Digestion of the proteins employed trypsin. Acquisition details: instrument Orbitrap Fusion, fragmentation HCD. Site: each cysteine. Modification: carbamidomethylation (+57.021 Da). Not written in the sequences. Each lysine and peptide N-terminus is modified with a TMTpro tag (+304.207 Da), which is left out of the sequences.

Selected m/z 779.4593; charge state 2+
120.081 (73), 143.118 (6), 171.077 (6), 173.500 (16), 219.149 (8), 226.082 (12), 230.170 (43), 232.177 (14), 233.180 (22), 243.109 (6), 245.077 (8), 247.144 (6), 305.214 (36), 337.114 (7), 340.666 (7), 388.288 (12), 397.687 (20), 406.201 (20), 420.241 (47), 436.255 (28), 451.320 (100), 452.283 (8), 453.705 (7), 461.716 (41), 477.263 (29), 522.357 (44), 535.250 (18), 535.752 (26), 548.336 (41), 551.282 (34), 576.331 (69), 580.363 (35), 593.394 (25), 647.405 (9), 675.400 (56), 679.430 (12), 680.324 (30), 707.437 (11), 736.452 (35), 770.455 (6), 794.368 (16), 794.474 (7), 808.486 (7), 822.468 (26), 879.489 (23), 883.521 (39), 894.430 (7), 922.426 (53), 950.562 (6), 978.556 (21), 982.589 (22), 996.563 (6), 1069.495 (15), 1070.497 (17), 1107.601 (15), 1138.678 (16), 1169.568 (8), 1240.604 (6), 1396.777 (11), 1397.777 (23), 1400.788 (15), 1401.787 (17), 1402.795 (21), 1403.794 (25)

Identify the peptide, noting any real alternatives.
DGVVFGVEK
How sure: almost certain

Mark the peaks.
451.320 = y1+, 580.363 = y2+, 679.430 = y3+, 736.452 = y4+, 883.521 = y5+, 982.589 = y6+, 1138.678 = y8+, 420.241 = b1+, 477.263 = b2+, 576.331 = b3+, 675.400 = b4+, 822.468 = b5+, 879.489 = b6+, 978.556 = b7+, 1107.601 = b8+, 548.336 = a3+, 647.405 = a4+, 794.474 = a5+, 950.562 = a7+, 770.455 = p-H2O++, 219.149 = VF-CO internal, 247.144 = VF internal, 120.081 = immonium F, 305.214 = intact tag

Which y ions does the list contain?
y1, y2, y3, y4, y5, y6 and y8.